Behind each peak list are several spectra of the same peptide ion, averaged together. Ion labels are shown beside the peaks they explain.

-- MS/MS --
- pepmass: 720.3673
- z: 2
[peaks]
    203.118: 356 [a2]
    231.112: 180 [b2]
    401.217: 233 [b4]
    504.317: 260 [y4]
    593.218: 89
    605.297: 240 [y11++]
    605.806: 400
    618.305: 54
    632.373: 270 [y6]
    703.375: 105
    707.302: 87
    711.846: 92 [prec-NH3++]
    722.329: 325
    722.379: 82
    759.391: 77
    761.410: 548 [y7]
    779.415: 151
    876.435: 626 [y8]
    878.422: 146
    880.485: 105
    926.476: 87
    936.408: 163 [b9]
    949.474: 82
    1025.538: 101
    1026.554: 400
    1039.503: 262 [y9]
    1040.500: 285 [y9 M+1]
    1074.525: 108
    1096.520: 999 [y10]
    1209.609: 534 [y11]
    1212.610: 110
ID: MVIGYDEGAIMIK (prob. 99%)
Calculated monoisotopic mass: 1438.7200 Da; Intensity explained: 67%; Bonds covered: 7 of 12; Order not shown by the fragments: M1-V2, G8-A9, I10-K13

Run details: Sample source (organism): Zea mays. Fragmentation mode: CID.